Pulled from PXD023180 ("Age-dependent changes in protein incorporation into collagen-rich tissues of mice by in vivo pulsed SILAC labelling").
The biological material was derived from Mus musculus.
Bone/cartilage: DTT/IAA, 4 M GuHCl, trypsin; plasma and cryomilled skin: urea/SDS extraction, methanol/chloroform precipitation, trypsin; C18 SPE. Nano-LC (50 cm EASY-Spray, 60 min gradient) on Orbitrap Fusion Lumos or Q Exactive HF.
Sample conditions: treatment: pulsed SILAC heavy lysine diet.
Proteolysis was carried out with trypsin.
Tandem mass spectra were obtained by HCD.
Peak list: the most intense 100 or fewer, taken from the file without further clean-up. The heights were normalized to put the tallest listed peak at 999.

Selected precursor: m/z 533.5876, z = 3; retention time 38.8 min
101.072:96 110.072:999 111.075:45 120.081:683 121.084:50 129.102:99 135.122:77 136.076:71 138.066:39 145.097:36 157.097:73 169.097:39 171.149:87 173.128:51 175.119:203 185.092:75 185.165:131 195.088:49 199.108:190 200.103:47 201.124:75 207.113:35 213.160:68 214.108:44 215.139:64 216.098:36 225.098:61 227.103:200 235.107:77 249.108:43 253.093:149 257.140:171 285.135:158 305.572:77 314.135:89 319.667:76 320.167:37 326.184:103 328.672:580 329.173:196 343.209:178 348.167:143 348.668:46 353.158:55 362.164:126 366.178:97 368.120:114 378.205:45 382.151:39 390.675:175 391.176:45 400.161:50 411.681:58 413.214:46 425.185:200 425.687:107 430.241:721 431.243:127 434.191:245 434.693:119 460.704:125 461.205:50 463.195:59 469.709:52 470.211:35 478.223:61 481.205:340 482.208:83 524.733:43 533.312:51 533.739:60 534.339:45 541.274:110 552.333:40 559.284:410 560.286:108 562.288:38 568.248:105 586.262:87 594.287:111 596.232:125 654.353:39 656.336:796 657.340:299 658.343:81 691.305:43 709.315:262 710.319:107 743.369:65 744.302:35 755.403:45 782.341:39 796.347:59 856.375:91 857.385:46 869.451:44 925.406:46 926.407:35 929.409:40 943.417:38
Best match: IDHDLDFSPESPAR, 99%
Elemental formula: C69H103N19O25
Bond coverage: 10 of 13
Protein match: Eosinophil peroxidase (Epx, P49290)
Ions assigned: imm H 110.072, imm H isotope 111.075, imm F 120.081, imm F isotope 121.084, int SP-CO 157.097, int PA 169.097, y1 175.119, int SP 185.092, int PE-CO 199.108, a2 201.124, y4-NH3(2+) 207.113, int DH-CO 225.098, int PE 227.103, int FS 235.107, int DH 253.093, int SPE 314.135, y6-H2O(2+) 319.667, y6-H2O(2+) isotope 320.167, y3-NH3 326.184, y6(2+) 328.672, y6(2+) isotope 329.173, y3 343.209, b3-H2O 348.167, b3 366.178, int DHD 368.120, y4-NH3 413.214, y4 430.241, y4 isotope 431.243, int FSPE 461.205, b4-H2O 463.195, b4 481.205, b4 isotope 482.208, y5-H2O 541.274, y5 559.284, y5 isotope 560.286, b5 594.287, y6 656.336, y6 isotope 657.340, y6 2nd isotope 658.343, b6-H2O 691.305, b6 709.315, b6 isotope 710.319, y7 743.369, b8-H2O 925.406, b8-H2O isotope 926.407, b8 943.417